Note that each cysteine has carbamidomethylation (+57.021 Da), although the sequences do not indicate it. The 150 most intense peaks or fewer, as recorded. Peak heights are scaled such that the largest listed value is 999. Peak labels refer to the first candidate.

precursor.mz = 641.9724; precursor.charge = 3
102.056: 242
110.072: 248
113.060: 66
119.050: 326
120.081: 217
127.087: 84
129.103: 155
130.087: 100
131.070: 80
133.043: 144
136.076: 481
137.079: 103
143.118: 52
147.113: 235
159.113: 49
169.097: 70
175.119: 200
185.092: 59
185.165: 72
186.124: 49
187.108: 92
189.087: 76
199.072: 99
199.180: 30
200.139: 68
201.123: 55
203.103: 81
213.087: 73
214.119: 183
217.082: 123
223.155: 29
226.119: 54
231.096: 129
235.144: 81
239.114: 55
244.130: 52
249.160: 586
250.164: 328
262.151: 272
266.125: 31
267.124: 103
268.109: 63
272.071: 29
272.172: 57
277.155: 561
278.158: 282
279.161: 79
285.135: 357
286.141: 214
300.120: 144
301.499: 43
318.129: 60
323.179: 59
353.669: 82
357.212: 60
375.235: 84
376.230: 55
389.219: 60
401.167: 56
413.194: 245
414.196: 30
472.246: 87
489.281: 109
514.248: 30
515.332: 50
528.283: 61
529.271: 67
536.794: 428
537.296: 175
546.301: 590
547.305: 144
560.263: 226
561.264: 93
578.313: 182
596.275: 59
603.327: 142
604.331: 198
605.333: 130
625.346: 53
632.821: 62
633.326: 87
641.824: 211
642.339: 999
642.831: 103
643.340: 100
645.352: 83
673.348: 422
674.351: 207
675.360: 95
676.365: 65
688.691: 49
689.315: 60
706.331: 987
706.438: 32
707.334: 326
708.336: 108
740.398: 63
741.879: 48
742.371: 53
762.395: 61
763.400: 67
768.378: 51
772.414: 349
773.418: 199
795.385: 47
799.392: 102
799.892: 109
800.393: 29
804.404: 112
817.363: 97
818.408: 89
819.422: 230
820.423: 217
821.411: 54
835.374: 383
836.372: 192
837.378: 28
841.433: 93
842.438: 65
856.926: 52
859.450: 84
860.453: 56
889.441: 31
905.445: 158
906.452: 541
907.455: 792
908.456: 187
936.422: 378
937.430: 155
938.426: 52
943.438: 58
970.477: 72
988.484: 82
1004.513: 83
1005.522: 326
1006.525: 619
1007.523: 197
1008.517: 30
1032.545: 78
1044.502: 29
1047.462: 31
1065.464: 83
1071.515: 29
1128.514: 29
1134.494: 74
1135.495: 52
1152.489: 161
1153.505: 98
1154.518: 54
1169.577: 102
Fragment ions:
m/z 706.331: y6
m/z 546.301: y5
m/z 673.348: b5
m/z 835.374: y7
m/z 936.422: y8
m/z 285.135: b2
m/z 772.414: b6
m/z 707.334: y6+i
m/z 262.151: y2
m/z 110.072: immonium H
m/z 413.194: b3
m/z 102.056: immonium E
m/z 560.263: b4
m/z 120.081: immonium F
m/z 674.351: b5+i
m/z 175.119: y1
m/z 773.418: b6+i
m/z 836.372: y7+i
m/z 1152.489: y10
m/z 937.430: y8+i
m/z 133.043: immonium C(cam)
m/z 300.120: int. SET-H2O
m/z 547.305: y5+i
m/z 489.281: y4
m/z 708.336: y6+2i
m/z 267.124: b2-H2O
m/z 817.363: y7-H2O
m/z 675.360: b5+2i
m/z 561.264: b4+i
m/z 841.433: b7-H2O
m/z 859.450: b7
m/z 375.235: y3
m/z 645.352: a5
m/z 1065.464: y9
m/z 988.484: b8
m/z 353.669: y6^2
m/z 1134.494: y10-H2O
m/z 970.477: b8-H2O
m/z 529.271: y5-NH3
m/z 842.438: b7-H2O+i
m/z 676.365: b5+3i
m/z 318.129: int. SET
m/z 389.219: int. QFL
m/z 860.453: b7+i
m/z 938.426: y8+2i
m/z 1135.495: y10-H2O+i
m/z 1047.462: y9-H2O
m/z 414.196: b3+i
m/z 837.378: y7+2i
First choice: FHQFLVSETECGNISR, near certain
Modifications: only the fixed ones
Elemental formula: C83H126N24O27S
Bond coverage: 14 of 15
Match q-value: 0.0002
Taxon: Gallus gallus
Observed mass: 1922.895 Da

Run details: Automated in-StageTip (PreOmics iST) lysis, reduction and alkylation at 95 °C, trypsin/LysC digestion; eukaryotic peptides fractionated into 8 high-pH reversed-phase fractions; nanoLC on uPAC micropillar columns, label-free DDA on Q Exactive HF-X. Sample conditions: organism: Gallus gallus; fraction: high-pH fraction 7. Digested with trypsin. MS/MS fragmentation: HCD.